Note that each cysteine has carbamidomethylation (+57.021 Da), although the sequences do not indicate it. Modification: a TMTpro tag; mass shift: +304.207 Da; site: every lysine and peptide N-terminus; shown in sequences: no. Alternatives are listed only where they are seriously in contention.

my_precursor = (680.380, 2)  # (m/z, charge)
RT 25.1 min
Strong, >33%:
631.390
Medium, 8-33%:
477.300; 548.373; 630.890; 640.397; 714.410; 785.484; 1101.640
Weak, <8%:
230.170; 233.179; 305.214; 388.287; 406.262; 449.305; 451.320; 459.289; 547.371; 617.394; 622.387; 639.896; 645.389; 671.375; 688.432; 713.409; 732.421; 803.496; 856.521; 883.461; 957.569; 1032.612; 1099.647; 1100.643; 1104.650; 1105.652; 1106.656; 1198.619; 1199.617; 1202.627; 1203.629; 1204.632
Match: TAPAS[Phospho]PK [99%]
Mods: phosphorylation on S5
Formula: C45[13C]14H101N10[15N]4O19P
Intensity explained: 68%
Backbone bonds with an ion: 5 of 6
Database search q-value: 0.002
Protein's organism: Mus musculus
Neutral mass: 1358.745 Da
Specificity: one end was not made by the enzyme
Explained peaks:
  631.39 precursor-H3PO4 2+
  548.37 y2
  714.41 b5-H3PO4
  477.30 b2
  785.48 y5-H3PO4
  406.26 b1
  617.39 y3-H3PO4
  671.38 precursor-H2O 2+
  883.46 y5
  856.52 y6-H3PO4
  645.39 b4
  305.21 whole tag
  451.32 y1
  459.29 b2-H2O
  449.31 a2
  688.43 y4-H3PO4

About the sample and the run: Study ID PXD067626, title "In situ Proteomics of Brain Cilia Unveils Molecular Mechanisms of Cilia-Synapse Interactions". The sample under study is from Mus musculus. Conditions of this sample: extract: streptavidin-enriched biotinylated proteins. Proteins were cut into peptides with trypsin. These are HCD spectra.